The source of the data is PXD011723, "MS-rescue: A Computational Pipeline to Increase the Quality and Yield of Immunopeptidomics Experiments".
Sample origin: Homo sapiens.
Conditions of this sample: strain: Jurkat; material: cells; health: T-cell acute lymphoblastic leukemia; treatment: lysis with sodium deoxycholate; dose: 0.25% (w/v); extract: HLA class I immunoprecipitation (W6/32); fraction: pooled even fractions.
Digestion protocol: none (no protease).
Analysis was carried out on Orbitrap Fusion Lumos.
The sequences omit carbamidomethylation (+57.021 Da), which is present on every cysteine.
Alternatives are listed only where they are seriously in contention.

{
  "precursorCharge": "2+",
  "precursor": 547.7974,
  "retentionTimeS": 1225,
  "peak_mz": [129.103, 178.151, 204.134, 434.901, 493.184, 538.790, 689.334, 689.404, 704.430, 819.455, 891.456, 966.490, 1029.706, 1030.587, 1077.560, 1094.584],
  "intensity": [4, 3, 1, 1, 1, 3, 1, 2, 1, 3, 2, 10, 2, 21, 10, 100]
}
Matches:
  KM[Oxidation]DAKTTVGK	0.90
Mods: oxidation on M2 | Molecular formula: C45H83N13O16S | Mass error: +0.1 ppm | Explained intensity: 75% | Cleavages seen: 4 of 9 | Protein: Formin-binding protein 1-like (FNBP1L, Q5T0N5) | Measured neutral mass: 1093.580 Da | Order not fixed by the main ion series: A4-V8, G9-K10
Identified fragments: 129.103 (y1-H2O); 204.134 (y2); 538.790 (parent-H2O^2); 704.430 (y7); 819.455 (y8); 891.456 (b8); 966.490 (y9); 1094.584 (parent)